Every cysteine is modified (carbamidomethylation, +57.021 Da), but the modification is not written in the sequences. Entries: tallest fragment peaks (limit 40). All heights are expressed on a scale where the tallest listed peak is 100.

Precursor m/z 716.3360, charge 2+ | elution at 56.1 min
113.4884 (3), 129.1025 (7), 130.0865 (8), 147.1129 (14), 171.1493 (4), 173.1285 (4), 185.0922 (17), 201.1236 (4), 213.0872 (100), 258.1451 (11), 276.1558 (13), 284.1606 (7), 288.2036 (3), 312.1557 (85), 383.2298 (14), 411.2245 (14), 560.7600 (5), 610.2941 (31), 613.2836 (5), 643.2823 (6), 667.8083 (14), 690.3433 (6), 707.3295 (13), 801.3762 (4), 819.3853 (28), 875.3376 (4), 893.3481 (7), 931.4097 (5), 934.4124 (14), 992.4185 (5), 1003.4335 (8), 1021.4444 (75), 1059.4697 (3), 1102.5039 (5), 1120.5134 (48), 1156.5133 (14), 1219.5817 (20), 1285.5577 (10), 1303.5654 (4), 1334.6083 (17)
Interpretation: PDVVSDEREEEK
Conf.: 99%
Mass error: +3.4 ppm
Share of listed intensity explained: 93%
Cleavages seen: 9 of 11
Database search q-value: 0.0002
Measured neutral mass: 1430.657 Da
Cleavage: one end was not made by the enzyme
Order not shown by the fragments: R8-E10
Fragment matches: y1 at 147.1129; y2 at 276.1558; y5 at 690.3433; y6 at 819.3853; y7 at 934.4124; y8 at 1021.4444; y9 at 1120.5134; y9(2+) at 560.7600; y10 at 1219.5817; y10(2+) at 610.2941; y11 at 1334.6083; y11(2+) at 667.8083; b2 at 213.0872; b3 at 312.1557; b4 at 411.2245; b6 at 613.2836; b10 at 1156.5133; b11 at 1285.5577; b11(2+) at 643.2823; y1-H2O at 129.1025; y1-NH3 at 130.0865; y2-H2O at 258.1451; y6-H2O at 801.3762; y8-H2O at 1003.4335; y9-H2O at 1102.5039; a2 at 185.0922; a3 at 284.1606; a4 at 383.2298; parent-H2O(2+) at 707.3295

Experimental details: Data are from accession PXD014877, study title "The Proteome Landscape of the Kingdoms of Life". Sample details: organism: Gallus gallus; fraction: high-pH fraction 7. Digestion: trypsin. The spectra come from Q Exactive, and fragmentation was by HCD.